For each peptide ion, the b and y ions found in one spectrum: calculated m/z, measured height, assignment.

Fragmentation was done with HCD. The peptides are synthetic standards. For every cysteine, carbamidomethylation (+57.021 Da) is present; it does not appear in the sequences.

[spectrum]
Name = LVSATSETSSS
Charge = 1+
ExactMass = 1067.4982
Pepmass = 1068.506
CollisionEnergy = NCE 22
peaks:
(193.082 1) "y2+", (213.160 3) "b2+", (280.114 1) "y3+", (300.192 4) "b3+", (371.229 5) "b4+",
(381.162 7) "y4+", (472.277 36) "b5+", (510.204 8) "y5+", (559.309 21) "b6+", (597.236 34) "y6+",
(688.351 90) "b7+", (698.284 42) "y7+", (769.321 24) "y8+", (789.399 100) "b8+", (856.353 64) "y9+",
(876.431 62) "b9+", (955.421 2) "y10+", (963.463 46) "b10+"

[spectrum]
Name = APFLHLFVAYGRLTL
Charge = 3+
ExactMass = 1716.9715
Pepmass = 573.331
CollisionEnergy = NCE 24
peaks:
(132.102 49) "y1+", (169.097 14) "b2+", (340.200 6) "b6++", (361.713 38) "y6++", (397.232 18) "y7++",
(413.734 45) "b7++", (446.766 6) "y8++", (463.268 72) "b8++", (498.787 35) "b9++", (559.356 74) "y5+",
(566.309 13) "b5+", (580.319 8) "b10++", (645.372 6) "y11++", (679.393 8) "b6+", (686.880 8) "b12++",
(722.420 94) "y6+", (743.422 8) "b13++", (775.448 45) "y13++", (793.457 100) "y7+", (793.946 21) "b14++",
(823.974 12) "y14++", (826.461 35) "b7+", (892.525 23) "y8+", (925.529 26) "b8+", (996.567 17) "b9+",
(1039.594 6) "y9+"

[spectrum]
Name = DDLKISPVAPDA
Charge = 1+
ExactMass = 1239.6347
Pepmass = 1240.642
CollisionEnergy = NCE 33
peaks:
(205.082 4) "y2+", (231.061 9) "b2+", (302.135 100) "y3+", (344.145 35) "b3+", (373.172 48) "y4+",
(472.240 32) "y5+", (569.293 69) "y6+", (585.324 75) "b5+", (656.325 33) "y7+", (672.356 68) "b6+",
(769.409 9) "y8+", (868.477 16) "b8+", (897.504 6) "y9+", (939.515 37) "b9+", (1010.588 14) "y10+",
(1036.567 2) "b10+", (1125.615 2) "y11+", (1151.594 5) "b11+"

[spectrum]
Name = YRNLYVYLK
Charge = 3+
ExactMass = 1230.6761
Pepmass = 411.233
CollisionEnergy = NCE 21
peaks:
(147.113 10) "y1+", (212.134 2) "y3++", (260.197 14) "y2+", (261.668 8) "y4++", (274.153 6) "b4++",
(320.172 1) "b2+", (343.200 6) "y5++", (355.685 8) "b5++", (423.260 52) "y3+", (434.215 31) "b3+",
(522.329 100) "y4+", (534.814 3) "y8++", (547.299 78) "b4+", (685.392 29) "y5+", (710.362 32) "b5+",
(809.430 4) "b6+"

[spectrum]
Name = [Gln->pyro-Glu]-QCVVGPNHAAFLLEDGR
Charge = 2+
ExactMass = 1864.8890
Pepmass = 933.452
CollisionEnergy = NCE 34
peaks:
(175.119 23) "y1+", (232.140 100) "y2+", (272.070 63) "b2+", (347.167 52) "y3+", (371.138 62) "b3+",
(470.207 18) "b4+", (476.210 17) "y4+", (527.228 10) "b5+", (564.793 22) "y10++", (589.294 21) "y5+",
(670.341 9) "y12++", (698.852 33) "y13++", (702.378 24) "y6+", (748.386 19) "y14++", (849.446 35) "y7+",
(875.383 17) "b8+", (920.484 63) "y8+", (946.420 24) "b9+", (991.521 65) "y9+", (1017.457 16) "b10+",
(1128.580 24) "y10+", (1164.526 13) "b11+", (1242.623 13) "y11+", (1277.609 12) "b12+", (1339.675 22) "y12+",
(1396.697 39) "y13+"

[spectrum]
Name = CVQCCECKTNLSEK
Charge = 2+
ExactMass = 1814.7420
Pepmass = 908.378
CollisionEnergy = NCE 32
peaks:
(147.113 25) "y1+", (260.106 100) "b2+", (276.155 25) "y2+", (363.187 100) "y3+", (388.165 77) "b3+",
(476.271 23) "y4+", (691.362 34) "y6+", (770.804 73) "b12++", (778.829 30) "y12++", (979.488 41) "y8+",
(1108.530 27) "y9+", (1268.561 41) "y10+", (1340.485 36) "b10+", (1428.592 50) "y11+", (1556.650 30) "y12+"

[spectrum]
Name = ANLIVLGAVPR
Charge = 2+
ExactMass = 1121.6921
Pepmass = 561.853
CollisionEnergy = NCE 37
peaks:
(175.119 5) "y1+", (186.087 100) "b2+", (272.172 23) "y2+", (299.171 65) "b3+", (371.240 6) "y3+",
(412.255 11) "b4+", (442.277 8) "y4+", (499.299 65) "y5+", (511.324 3) "b5+", (612.383 61) "y6+",
(711.451 93) "y7+", (824.535 36) "y8+", (937.619 8) "y9+"

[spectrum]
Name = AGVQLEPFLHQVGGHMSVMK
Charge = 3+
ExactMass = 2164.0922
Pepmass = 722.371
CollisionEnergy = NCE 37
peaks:
(129.066 21) "b2+", (147.113 40) "y1+", (228.134 100) "b3+", (278.153 62) "y2+", (356.193 28) "b4+",
(377.222 15) "y3+", (464.254 43) "y4+", (537.265 6) "y10++", (595.294 28) "y5+", (605.795 30) "y11++",
(662.337 6) "y12++", (732.353 16) "y6+", (735.871 7) "y13++", (784.397 50) "y14++", (789.375 11) "y7+",
(846.396 66) "y8+", (905.461 10) "y16++", (945.464 60) "y9+", (1047.535 6) "y19++", (1073.523 41) "y10+",
(1210.582 52) "y11+", (1323.666 14) "y12+", (1470.734 8) "y13+", (1567.787 12) "y14+"

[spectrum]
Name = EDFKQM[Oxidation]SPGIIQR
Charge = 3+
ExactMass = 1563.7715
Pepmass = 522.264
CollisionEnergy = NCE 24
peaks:
(175.119 4) "y1+", (208.634 5) "y3++", (245.077 6) "b2+", (265.176 2) "y4++", (303.178 11) "y2+",
(342.214 88) "y6++", (385.730 9) "y7++", (398.171 2) "b6++", (416.262 42) "y3+", (441.687 4) "b7++",
(523.277 4) "y9++", (529.346 13) "y4+", (575.266 1) "b10++", (586.367 42) "y5+", (648.299 1) "b5+",
(660.858 22) "y11++", (683.420 100) "y6+", (718.372 6) "y12++", (770.452 10) "y7+", (795.334 2) "b6+",
(882.366 6) "b7+"